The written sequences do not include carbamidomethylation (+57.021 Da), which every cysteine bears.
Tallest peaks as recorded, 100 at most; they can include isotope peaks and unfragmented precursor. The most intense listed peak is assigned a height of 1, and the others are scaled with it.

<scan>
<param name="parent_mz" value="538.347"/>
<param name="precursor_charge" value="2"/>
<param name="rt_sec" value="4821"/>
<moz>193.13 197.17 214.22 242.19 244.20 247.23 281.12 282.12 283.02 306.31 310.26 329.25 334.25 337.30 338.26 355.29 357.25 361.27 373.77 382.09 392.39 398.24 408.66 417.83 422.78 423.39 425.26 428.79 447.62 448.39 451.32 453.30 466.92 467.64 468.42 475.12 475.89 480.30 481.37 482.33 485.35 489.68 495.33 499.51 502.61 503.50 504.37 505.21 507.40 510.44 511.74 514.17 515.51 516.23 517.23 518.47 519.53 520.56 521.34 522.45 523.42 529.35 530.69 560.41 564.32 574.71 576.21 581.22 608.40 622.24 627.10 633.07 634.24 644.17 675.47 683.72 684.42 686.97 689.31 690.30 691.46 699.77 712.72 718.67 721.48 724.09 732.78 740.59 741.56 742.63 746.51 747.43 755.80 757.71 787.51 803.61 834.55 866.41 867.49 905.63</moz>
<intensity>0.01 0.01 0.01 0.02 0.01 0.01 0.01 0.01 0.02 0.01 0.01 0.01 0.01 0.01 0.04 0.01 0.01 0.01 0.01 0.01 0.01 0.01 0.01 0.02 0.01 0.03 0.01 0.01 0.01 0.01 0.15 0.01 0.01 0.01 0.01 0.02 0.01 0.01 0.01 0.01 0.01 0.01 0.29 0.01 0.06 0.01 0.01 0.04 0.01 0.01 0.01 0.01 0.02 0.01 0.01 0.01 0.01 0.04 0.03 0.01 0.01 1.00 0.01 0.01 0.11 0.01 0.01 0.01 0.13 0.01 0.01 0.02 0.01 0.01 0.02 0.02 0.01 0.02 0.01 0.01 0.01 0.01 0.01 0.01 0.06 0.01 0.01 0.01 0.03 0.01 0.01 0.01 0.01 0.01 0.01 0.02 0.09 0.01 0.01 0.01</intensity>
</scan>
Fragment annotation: 529.35 precursor-H2O 2+; 495.33 y_5; 451.32 b_4-NH3; 608.40 y_6; 564.32 b_5-NH3; 834.55 y_8; 721.48 y_7; 338.26 b_3-NH3; 242.19 b_2
Putative peptide: QIILLPGPPK, 90%
PTMs: none
Formula: C52H90N12O12
Theoretical neutral mass: 1074.6801 Da
Backbone bonds with an ion: 4 of 9
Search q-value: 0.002
Taxon: Staphylococcus aureus
Neutral mass: 1074.679 Da
Order taken from the database: Q1-I2, P6-K10

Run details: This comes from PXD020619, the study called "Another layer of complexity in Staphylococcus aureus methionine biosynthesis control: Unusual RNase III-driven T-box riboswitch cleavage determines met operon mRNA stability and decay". Species of origin: Staphylococcus aureus subsp. aureus str. Newman. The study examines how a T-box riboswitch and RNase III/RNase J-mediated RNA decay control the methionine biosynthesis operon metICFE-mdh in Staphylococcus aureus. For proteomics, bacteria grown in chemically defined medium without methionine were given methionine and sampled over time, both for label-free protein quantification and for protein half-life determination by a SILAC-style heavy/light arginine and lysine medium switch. Conditions of this sample: strain: Newman; material: cells; medium: chemically defined medium without methionine; treatment: methionine addition after methionine deprivation; dose: 10 mM methionine; time: 240 min after methionine addition; method: Orbitrap Elite, label-free. The proteins were cleaved with trypsin. Which fragmentation method? CID. The fragment scans are low resolution (about ±0.5 m/z).